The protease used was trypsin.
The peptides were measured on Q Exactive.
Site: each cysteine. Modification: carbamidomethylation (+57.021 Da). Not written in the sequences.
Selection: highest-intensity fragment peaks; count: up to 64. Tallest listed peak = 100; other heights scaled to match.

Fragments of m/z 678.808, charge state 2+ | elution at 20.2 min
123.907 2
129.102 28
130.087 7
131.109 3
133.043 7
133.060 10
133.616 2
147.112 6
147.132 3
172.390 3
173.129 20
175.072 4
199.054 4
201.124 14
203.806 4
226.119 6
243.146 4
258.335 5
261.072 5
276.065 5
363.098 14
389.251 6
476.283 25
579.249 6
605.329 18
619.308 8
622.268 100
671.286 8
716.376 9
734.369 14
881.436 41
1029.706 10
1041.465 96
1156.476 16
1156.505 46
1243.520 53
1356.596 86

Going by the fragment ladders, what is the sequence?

Precursor: m/z 678.808; charge: 2+; neutral mass: 1355.601 Da.

y series read C-terminus first; origin at water plus a proton (19.018):
y1 147.112: +128.094 = K
y3 389.251: +242.139 = possibly E + L/I, or K + N
y4 476.283: +87.032 = S
y5 605.329: +129.046 = E
y6 734.369: +129.040 = E
y7 881.436: +147.067 = F
y8 1041.465: +160.029 = C(+57.02)
y9 1156.505: +115.040 = D
y10 1243.520: +87.015 = S
Delta (MH+ - last y): 113.09 = L/I

So far the sequence reads LSDCFEES<gap 242.139>K, with masses in place of the unread parts. I and L are not distinguished.

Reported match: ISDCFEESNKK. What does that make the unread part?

Gap 242.139 -> NK (242.138)
Calculated mass 1355.603 Da; observed 1355.601 Da.

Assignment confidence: 0.99
Assigned peaks:
622.268 → y10(2+)
1041.465 → y8
1243.520 → y10
1156.505 → y9
881.436 → y7
129.102 → y1-H2O
476.283 → y4
173.129 → a2
605.329 → y5
363.098 → internal-SDC
734.369 → y6
201.124 → b2
130.087 → y1-NH3
133.043 → immonium C(cam)
389.251 → y3
147.112 → y1
276.065 → internal-DC
243.146 → internal-NK